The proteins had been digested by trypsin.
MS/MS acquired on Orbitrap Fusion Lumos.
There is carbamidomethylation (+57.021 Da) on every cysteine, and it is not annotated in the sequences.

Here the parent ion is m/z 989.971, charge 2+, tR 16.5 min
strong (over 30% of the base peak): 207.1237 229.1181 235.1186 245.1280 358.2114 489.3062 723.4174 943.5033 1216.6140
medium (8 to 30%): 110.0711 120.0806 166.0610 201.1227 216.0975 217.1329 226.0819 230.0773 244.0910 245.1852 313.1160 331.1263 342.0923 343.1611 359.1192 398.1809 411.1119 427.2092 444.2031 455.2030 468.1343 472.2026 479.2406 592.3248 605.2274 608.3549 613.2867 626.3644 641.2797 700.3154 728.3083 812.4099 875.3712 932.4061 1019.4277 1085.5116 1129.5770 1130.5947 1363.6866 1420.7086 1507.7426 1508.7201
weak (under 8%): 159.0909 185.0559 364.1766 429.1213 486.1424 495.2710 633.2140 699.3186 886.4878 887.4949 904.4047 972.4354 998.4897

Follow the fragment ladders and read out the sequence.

The precursor is at m/z 989.971, its charge is 2+, and its neutral mass is 1977.927 Da.

y-ion series, C-terminus onward, starting at 19.018 (water plus a proton):
y2 245.1852: +226.1674 = perhaps L/I + L/I
y4 489.3062: +244.1210 = maybe F + P, or L/I + M; order not shown
y5 626.3644: +137.0582 = H
y6 723.4174: +97.0530 = P
y7 886.4878: +163.0704 = Y
y8 943.5033: +57.0155 = G
y9 1129.5770: +186.0737 = W
y10 1216.6140: +87.0370 = S
y11 1363.6866: +147.0726 = F
y12 1420.7086: +57.0220 = G
y13 1507.7426: +87.0340 = S
The gap from the last y ion to the whole peptide (MH+) is 471.19, which corresponds to an unresolved gap

Stepping through the b ions from the N-terminus, beginning from a proton (1.007):
b2 229.1181: +228.1108 = maybe D + L/I, or E + V, or M + P; order not shown
b3 343.1611: +114.0430 = N
b4 472.2026: +129.0415 = E

Sequence with mass gaps: <gap 228.1108>NESGFSWGYPH<gap 244.1210><gap 226.1674>.

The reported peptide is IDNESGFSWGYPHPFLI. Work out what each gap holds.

ID accounts for the 228.1108 gap (calc. 228.111).
PF accounts for the 244.1210 gap (calc. 244.121).
LI accounts for the 226.1674 gap (calc. 226.168).
Peptide mass: 1977.926 Da (calculated).

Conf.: 99%
Fragment matches: 489.3062 is y4+ | 723.4174 is y6+ | 235.1186 is int. PH | 245.1280 is int. PF | 1216.6140 is y10+ | 943.5033 is y8+ | 358.2114 is int. PFL | 207.1237 is int. PH-CO | 229.1181 is b2+ | 455.2030 is int. GYPH | 244.0910 is int. NE | 1420.7086 is y12+ | 343.1611 is b3+ | 592.3248 is int. PHPFL | 217.1329 is int. PF-CO | 230.0773 is int. DN | 359.1192 is int. DNE | 226.0819 is int. NE-H2O | 398.1809 is int. YPH | 1129.5770 is y9+ | 479.2406 is int. PHPF | 120.0806 is Imm-F | 472.2026 is b4+ | 1363.6866 is y11+ | 626.3644 is y5+ | 331.1263 is int. NES | 245.1852 is y2+ | 201.1227 is a2+ | 1507.7426 is y13+ | 216.0975 is int. NE-CO | 313.1160 is int. NES-H2O | 110.0711 is Imm-H | 887.4949 is y7+ M+1 | 159.0909 is Imm-W | 886.4878 is y7+ | 495.2710 is int. HPFL